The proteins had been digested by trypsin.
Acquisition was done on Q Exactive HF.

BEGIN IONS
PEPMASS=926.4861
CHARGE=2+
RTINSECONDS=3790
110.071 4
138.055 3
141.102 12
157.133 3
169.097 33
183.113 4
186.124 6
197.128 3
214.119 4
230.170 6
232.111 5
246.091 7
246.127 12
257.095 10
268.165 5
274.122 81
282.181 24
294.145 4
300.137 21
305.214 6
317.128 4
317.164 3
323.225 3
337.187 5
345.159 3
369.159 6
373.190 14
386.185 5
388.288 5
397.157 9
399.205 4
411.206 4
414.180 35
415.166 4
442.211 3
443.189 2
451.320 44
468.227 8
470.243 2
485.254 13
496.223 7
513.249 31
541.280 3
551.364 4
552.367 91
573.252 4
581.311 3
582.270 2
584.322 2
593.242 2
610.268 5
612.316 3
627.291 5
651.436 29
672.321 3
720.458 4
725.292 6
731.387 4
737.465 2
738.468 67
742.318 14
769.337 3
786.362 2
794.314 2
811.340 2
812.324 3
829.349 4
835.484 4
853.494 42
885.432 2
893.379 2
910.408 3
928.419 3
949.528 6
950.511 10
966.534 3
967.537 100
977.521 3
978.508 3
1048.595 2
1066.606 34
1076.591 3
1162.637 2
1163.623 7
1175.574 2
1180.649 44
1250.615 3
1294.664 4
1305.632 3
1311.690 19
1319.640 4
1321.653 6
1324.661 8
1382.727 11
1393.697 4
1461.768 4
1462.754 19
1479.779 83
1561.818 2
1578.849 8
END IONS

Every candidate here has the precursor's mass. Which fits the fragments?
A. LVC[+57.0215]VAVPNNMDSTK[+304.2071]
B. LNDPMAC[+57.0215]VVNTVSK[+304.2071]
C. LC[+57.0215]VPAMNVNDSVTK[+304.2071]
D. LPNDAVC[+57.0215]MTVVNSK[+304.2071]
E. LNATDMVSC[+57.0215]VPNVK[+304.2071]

C fits best. Matched b and y ions by option: 4 for A, 2 for B, 19 for C, 1 for D and 1 for E.

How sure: 0.99
Fragment ions: 141.102 = internal PA-CO; 169.097 = internal PA; 186.124 = internal NV-CO; 197.128 = internal VP; 214.119 = internal NV; 246.091 = internal MN; 246.127 = a2; 268.165 = internal VPA; 274.122 = b2; 300.137 = internal PAM; 305.214 = intact tag; 317.128 = internal AMN; 345.159 = internal MNV; 373.190 = b3; 399.205 = internal VPAM; 414.180 = internal PAMN; 443.189 = internal NVND; 451.320 = y1; 470.243 = b4; 513.249 = internal PAMNV; 541.280 = b5; 552.367 = y2; 627.291 = internal PAMNVN; 651.436 = y3; 672.321 = b6; 720.458 = y4-H2O; 731.387 = y11-H2O++; 738.468 = y4; 769.337 = b7-NH3; 786.362 = b7; 835.484 = y5-H2O; 853.494 = y5; 885.432 = b8; 949.528 = y6-H2O; 950.511 = y6-NH3; 967.537 = y6; 1048.595 = y7-H2O; 1066.606 = y7; 1162.637 = y8-H2O; 1163.623 = y8-NH3; 1180.649 = y8; 1294.664 = y9-NH3; 1311.690 = y9; 1382.727 = y10; 1461.768 = y11-H2O; 1462.754 = y11-NH3; 1479.779 = y11; 1561.818 = y12-NH3; 1578.849 = y12